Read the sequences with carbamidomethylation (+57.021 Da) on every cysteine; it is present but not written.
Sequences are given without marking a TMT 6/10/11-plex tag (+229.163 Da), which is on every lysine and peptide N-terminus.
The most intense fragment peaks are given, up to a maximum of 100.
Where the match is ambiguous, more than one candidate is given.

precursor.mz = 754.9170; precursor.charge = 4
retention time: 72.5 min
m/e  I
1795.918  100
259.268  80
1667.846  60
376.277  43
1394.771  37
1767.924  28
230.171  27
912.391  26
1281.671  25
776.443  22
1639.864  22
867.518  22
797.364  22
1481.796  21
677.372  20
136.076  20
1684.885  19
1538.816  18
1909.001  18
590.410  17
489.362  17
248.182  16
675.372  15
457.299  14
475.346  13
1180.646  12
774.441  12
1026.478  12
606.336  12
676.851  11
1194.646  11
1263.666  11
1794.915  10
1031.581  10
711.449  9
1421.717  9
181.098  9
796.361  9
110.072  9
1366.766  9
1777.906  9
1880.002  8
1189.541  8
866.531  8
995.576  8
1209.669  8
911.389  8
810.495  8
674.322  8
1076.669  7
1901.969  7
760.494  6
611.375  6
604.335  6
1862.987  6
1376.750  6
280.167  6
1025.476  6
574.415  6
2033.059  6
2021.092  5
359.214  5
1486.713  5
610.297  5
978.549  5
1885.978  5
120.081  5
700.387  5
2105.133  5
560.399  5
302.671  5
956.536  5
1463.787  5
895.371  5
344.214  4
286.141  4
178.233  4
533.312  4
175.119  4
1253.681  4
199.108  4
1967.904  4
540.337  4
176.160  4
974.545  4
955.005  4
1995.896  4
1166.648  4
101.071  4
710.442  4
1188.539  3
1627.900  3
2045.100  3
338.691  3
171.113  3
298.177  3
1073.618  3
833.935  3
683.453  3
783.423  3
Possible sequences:
1. EAEDKYSISGEQLLQGGYTIK (confident)
Mods: only the fixed ones; Calculated mass: 3015.6373 Da; Precursor error: +0.5 ppm; Backbone bonds with an ion: 17 of 20; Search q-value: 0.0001; From protein: Penicillin-binding protein 1F (pbpF, P38050); Residues: 272-292; Residues the ladder does not order: A2-D4, G17-Y18
Marked peaks:
  101.071 imm. Q
  136.076 imm. Y
  230.171 intact tag
  359.214 b1+
  376.277 y1+
  489.362 y2+
  590.410 y3+
  611.375 y9++
  674.322 b4+
  810.495 y5+
  867.518 y6+
  955.005 b13++
  978.549 y7-NH3+
  995.576 y7+
  1031.581 b5+
  1166.648 a6+
  1194.646 b6+
  1253.681 a7+
  1263.666 b7-H2O+
  1281.671 b7+
  1366.766 a8+
  1376.750 b8-H2O+
  1394.771 b8+
  1463.787 b9-H2O+
  1481.796 b9+
  1538.816 b10+
  1639.864 a11+
  1667.846 b11+
  1767.924 a12+
  1777.906 b12-H2O+
  1795.918 b12+
  1909.001 b13+

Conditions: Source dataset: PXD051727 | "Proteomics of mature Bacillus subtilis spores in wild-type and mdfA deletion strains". The analysed material came from Bacillus subtilis PY79. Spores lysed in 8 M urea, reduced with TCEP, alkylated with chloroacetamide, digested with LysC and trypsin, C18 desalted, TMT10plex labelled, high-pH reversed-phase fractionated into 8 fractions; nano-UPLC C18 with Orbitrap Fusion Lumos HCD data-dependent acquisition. Sample conditions: strain: PY79; material: mature spores; extract: high pH reversed-phase peptide fraction; fraction: 4. The digest was prepared with trypsin.